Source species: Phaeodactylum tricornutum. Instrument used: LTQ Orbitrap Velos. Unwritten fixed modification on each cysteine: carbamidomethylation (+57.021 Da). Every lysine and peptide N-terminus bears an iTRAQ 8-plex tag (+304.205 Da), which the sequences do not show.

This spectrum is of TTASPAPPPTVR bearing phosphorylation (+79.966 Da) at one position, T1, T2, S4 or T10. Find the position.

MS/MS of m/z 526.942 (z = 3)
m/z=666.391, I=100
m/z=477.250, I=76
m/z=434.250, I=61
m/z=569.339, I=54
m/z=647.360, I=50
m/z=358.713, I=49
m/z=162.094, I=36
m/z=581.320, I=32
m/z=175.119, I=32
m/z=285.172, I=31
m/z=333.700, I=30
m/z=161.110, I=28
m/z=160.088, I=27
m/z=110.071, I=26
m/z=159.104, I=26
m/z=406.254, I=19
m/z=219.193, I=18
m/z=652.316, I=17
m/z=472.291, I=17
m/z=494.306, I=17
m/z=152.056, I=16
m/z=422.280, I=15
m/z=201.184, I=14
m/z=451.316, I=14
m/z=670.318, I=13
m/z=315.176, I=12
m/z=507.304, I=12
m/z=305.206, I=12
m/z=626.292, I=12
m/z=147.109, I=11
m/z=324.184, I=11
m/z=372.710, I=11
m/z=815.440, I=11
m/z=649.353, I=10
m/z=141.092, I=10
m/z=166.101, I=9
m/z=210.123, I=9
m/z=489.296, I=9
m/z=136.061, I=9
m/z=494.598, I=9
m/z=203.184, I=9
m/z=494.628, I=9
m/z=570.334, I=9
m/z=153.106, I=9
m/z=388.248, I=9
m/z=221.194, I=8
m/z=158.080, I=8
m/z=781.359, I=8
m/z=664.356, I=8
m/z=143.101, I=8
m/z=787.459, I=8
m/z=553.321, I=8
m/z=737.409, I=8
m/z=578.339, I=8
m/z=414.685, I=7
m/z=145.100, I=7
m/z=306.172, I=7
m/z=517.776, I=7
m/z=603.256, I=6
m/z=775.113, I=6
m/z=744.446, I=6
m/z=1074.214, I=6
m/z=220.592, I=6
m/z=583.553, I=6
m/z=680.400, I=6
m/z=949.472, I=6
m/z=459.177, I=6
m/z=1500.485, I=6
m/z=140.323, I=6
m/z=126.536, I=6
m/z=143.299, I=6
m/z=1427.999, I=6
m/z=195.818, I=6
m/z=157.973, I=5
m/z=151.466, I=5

The site is S4, that is, TTAS[Phospho]PAPPPTVR. Compatible with b2 at 507.304 and b3 at 578.339: S4. Not compatible: T2. Putting the modification on S4 matches b1 at 406.254, b2 at 507.304 and b3 at 578.339; putting it on T1 does not. The site that agrees with y5++ at 285.172, y5 at 569.339 and y6 at 666.391 is S4 and not T10.

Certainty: 99%
Assigned peaks: y1 = 175.119, y5++ = 285.172, whole tag = 305.206, y6++ = 333.700, b1 = 406.254, y4 = 472.291, b2-H2O = 489.296, b2 = 507.304, y5 = 569.339, y5 iso1 = 570.334, b3 = 578.339, b4-H3PO4 = 647.360, y6-NH3 = 649.353, y6 = 666.391, b6-H3PO4 = 815.440